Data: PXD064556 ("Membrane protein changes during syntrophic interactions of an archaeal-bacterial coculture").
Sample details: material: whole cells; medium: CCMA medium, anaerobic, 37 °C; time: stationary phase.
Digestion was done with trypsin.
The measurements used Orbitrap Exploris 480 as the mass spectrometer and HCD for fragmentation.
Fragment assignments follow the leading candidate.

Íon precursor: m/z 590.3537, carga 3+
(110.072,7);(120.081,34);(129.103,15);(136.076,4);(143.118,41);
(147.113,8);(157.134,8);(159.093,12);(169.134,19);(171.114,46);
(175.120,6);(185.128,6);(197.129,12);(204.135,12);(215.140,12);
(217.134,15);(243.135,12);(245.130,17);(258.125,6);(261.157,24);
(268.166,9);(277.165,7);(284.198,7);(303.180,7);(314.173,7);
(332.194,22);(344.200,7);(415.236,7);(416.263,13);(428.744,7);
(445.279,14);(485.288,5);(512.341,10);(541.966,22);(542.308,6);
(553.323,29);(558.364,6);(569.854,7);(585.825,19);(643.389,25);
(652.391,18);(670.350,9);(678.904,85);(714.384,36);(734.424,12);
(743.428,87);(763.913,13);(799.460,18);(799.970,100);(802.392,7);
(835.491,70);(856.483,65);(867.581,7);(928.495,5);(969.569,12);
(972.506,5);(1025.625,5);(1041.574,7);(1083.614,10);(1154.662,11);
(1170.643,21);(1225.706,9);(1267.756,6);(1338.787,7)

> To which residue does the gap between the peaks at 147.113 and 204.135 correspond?
Observed 57.022, residue mass 57.021, matched to glycine (G).

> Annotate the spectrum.
799.970  y15++
743.428  y14++
678.904  y13++
835.491  y16++
171.114  b2
143.118  a2
120.081  imm. F
643.389  y12++
261.157  y3
332.194  y4
169.134  PV-CO internal
129.103  y1-H2O
445.279  y5
734.424  y14-H2O++
197.129  PV internal
215.140  LE-CO internal
204.135  y2
243.135  LE internal
512.341  y10++
147.113  y1
157.134  AL-CO internal
1338.787  y13-H2O
569.854  y11++
314.173  ALE internal
284.198  b3
185.128  AL internal
558.364  y6
1267.756  y12-H2O

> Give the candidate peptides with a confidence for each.
VALEAFDRPVLLLAGGK
ID confidence: 99%
Further peaks fit a co-eluting peptide: FPVAWSNIGFVHLQR, charge 3, m/z 590.99; its peaks: y1 175.120, b2 245.130, y2 303.180, b3 344.200, b4 415.236, y3 416.263, y4 553.323, y5 652.391, y6 799.460, b7 802.392, y7 856.483, y8 969.569, y9 1083.614, y10 1170.643